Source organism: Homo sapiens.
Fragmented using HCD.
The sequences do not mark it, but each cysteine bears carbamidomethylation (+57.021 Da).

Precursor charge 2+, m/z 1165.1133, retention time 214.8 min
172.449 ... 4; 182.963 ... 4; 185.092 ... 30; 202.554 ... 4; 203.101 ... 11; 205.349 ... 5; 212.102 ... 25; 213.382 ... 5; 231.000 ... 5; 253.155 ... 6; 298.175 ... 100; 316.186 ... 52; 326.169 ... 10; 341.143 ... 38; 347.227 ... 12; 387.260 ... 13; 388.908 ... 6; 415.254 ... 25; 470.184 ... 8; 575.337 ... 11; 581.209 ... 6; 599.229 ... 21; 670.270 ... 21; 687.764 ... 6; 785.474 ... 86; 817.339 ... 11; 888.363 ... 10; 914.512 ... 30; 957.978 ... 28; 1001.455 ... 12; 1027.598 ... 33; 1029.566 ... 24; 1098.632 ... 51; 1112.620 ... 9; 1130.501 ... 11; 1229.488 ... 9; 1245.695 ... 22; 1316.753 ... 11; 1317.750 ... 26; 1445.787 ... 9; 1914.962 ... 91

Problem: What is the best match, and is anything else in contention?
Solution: TTLVPNEEEAFALEPIDITVK [0.99]

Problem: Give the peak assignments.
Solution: 347.23 (y3); 575.34 (y5); 785.47 (y7); 914.51 (y8); 1027.60 (y9); 1098.63 (y10); 1245.70 (y11); 1316.75 (y12); 1445.79 (y13); 1914.96 (y17); 957.98 (y17++); 203.10 (b2); 316.19 (b3); 415.25 (b4); 185.09 (b2-H2O); 298.18 (b3-H2O); 387.26 (a4); 212.10 (internal PN); 326.17 (internal PID); 341.14 (internal PNE); 470.18 (internal PNEE); 599.23 (internal PNEEE)

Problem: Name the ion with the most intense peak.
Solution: Peak at m/z 298.175, assigned b3-H2O: the first 3 residues (TTL), charge 1+ after loss of water.

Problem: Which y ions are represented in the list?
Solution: y3, y5, y7, y8, y9, y10, y11, y12, y13 and y17.